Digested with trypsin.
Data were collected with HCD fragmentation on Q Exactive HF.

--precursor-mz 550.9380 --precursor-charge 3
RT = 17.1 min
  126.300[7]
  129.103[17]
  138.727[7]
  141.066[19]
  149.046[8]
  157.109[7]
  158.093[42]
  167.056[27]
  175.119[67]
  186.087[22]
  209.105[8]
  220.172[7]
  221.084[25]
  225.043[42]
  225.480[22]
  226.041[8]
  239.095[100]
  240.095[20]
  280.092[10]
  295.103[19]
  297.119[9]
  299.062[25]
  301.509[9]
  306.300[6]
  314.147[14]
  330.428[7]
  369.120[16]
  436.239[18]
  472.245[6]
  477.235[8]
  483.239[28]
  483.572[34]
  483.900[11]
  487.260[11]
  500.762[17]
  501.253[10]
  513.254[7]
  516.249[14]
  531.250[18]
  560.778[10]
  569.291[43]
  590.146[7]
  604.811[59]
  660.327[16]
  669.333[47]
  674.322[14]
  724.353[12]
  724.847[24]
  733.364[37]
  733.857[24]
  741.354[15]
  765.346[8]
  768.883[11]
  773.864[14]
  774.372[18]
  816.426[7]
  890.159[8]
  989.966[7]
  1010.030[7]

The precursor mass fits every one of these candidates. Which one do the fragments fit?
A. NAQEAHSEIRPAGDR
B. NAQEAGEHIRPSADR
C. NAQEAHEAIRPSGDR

Selected: C, NAQEAHEAIRPSGDR.

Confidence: 99%
Fragment assignments: 157.109: y1-H2O+, 158.093: a2+, 175.119: y1+, 186.087: b2+, 209.105: internal AH, 297.119: b3-NH3+, 314.147: b3+, 436.239: y8++, 500.762: y9++, 531.250: y5+, 560.778: b10++, 569.291: y10++, 604.811: y11++, 660.327: y12-H2O++, 669.333: y12++, 724.353: y13-H2O++, 724.847: y13-NH3++, 733.364: y13++, 768.883: y14++